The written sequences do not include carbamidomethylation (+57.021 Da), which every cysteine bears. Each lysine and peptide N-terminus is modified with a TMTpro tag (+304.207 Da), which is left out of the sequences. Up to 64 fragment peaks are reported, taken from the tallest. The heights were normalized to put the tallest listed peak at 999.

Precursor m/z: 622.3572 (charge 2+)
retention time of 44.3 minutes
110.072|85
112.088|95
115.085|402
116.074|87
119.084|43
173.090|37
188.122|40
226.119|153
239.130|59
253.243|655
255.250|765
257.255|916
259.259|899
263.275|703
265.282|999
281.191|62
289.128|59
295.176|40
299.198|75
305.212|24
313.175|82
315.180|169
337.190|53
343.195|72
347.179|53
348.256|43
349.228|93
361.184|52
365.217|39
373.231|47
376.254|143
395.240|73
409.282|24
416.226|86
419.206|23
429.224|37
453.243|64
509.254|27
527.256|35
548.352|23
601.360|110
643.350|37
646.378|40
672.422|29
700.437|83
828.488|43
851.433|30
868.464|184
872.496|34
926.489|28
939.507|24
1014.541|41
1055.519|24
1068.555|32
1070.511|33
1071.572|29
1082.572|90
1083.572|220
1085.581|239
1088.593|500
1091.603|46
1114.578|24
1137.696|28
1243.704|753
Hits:
1) APQVQPSGR [90%]
Modifications: only the fixed ones
Chemical formula: C47[13C]7H91N15[15N]2O16
Calculated mass: 1242.7005 Da
Error: -0.5 ppm
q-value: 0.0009
Measured neutral mass: 1242.700 Da
Order not fixed by the main ion series: P2-Q3, P6-R9
Fragment ions:
416.226	y4
643.350	y6 +VQ
868.464	y8 +PQ
376.254	b1 +A
601.360	b3 +PQ
700.437	b4 +V
828.488	b5 +Q
527.256	y5-NH3
313.175	y6-H2O++
851.433	y8-NH3
348.256	a1
1243.704	parent
112.088	imm. R-NH3
305.212	intact tag

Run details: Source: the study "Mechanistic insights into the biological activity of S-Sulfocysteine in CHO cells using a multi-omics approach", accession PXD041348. The sample is from Cricetulus griseus. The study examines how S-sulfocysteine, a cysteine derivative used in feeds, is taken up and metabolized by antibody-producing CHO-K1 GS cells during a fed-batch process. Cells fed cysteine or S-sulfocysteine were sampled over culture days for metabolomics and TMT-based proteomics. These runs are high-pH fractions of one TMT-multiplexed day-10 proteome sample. Sample conditions: run type: fraction series; strain: CHO-K1 GS; material: cells; extract: tryptic peptides, high pH reversed-phase fraction; fraction: fraction 2. Enzymatic digestion was performed using trypsin. Source instrument: timsTOF Pro.